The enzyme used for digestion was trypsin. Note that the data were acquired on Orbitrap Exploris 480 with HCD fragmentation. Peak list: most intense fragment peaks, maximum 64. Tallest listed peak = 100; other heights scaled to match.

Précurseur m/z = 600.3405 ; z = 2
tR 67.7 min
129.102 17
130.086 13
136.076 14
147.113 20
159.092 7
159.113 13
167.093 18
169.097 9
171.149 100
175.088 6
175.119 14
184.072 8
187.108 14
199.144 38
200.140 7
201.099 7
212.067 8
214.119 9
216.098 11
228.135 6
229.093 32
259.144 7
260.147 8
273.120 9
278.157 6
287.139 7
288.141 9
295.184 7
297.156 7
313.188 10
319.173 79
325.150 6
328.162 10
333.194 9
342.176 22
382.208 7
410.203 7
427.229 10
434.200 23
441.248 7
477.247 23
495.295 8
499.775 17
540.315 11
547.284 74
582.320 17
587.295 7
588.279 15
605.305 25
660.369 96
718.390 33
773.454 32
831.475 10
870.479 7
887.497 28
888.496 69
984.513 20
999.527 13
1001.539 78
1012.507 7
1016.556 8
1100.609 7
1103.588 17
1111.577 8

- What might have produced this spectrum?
  VVNNLIIDGSR
ID confidence: firm, 99%

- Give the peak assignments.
  - 171.15: a2
- 175.12: y1
- 199.14: b2
- 200.14: internal NL-CO
- 201.10: internal NN-CO
- 214.12: internal VN
- 228.14: internal NL
- 229.09: internal NN
- 313.19: b3
- 319.17: y3
- 328.16: internal VNN
- 342.18: internal NNL
- 410.20: b4-NH3
- 427.23: b4
- 434.20: y4
- 441.25: internal VNNL
- 540.32: b5
- 547.28: y5
- 660.37: y6
- 773.45: y7
- 887.50: y8
- 984.51: y9-NH3
- 1001.54: y9
- 1100.61: y10

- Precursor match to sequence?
  m/z calculated: 600.3408. Resulting error: -0.4 ppm.

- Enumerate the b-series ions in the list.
  b2, b3, b4 and b5.

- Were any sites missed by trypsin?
  There are none.

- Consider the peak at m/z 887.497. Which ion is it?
  m/z 887.497 is labelled y8, which refers to the last 8 residues (NLIIDGSR), charge 1+.